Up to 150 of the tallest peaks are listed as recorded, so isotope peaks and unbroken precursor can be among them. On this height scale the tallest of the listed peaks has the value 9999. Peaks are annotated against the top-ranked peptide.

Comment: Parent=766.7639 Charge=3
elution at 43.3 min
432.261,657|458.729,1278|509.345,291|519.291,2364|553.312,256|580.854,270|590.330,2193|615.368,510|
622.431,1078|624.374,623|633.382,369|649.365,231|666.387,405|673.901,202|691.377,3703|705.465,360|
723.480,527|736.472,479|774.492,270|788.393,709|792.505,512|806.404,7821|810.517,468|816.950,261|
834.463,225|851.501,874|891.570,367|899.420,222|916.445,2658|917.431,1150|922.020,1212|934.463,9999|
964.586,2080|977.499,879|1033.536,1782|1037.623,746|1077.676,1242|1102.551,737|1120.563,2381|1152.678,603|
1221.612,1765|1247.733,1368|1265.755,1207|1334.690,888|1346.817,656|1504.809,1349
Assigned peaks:
- y4, 432.261
- y5 +S, 519.291
- y6 +A, 590.330
- y7 +T, 691.377
- y8 +D, 806.404
- y9 +Q, 934.463
- y10 +V, 1033.536
- y11 +S, 1120.563
- y12 +T, 1221.612
- y13 +L, 1334.690
- y15 +GL, 1504.809
- y16^2 +K, 816.950
- y18^2 +PI, 922.020
- b6, 666.387
- b8 +KG, 851.501
- b9 +L, 964.586
- b10 +L, 1077.676
- b12 +TS, 1265.755
- b12^2, 633.382
- y8-18, 788.393
- y9-18, 916.445
- y9-17, 917.431
- y9-18^2, 458.729
- y11-18, 1102.551
- b6-17, 649.365
- b8-17, 834.463
- b11-18^2, 580.854
- b12-18, 1247.733
- b12-18^2, 624.374
- b13-18, 1346.817
- b13-18^2, 673.901
- int(PIKGL), 509.345
- int(PIKGLL), 622.431
First choice: IDLNPIKGLLTSVQDTASSVAR
Match confidence: near certain
Modifications: none
Chemical formula: C99H172N28O34
Mass error: +4.7 ppm
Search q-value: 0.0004
Observed mass: 2297.270 Da
Order not fixed by the main ion series: I1-N4, P5-I6, S19-R22

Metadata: The sample was taken from Arabidopsis thaliana. The sample: strain: Col-0; time: 2.5 weeks growth; medium: soil, 16 hour photoperiod. Proteins were subjected to digestion with trypsin. The spectra were recorded on Q Exactive.